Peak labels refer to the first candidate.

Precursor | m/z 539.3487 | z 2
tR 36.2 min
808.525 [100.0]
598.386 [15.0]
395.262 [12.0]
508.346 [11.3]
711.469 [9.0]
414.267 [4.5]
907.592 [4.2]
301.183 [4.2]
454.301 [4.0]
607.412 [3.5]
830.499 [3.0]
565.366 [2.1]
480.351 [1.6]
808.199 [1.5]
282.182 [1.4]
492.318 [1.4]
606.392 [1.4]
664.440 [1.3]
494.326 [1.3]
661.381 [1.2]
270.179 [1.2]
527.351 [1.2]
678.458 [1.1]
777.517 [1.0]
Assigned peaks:
270.179 → b3+
301.183 → y3+
395.262 → int. PLAL
414.267 → y4+
454.301 → y9++
508.346 → int. PLALI
527.351 → y5+
598.386 → y6+
664.440 → b7+
711.469 → y7+
777.517 → b8+
808.525 → y8+
907.592 → y9+
Interpretation: GIVPLALIPGK
Reliability: near certain, 99%
PTMs: none
Calculated monoisotopic mass: 1076.6958 Da
Share of listed intensity explained: 90%
Backbone bonds with an ion: 7 of 10
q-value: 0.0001
From protein: ATP citrate synthase (PDIGIT_LOCUS505, A0A9W4XGA8)

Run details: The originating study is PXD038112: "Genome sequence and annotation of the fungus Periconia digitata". Sample species: Periconia digitata. Sample conditions: strain: Y3 (CNCM I-4278); material: mycelium. Proteins were cut into peptides with trypsin. Instrument = timsTOF Pro.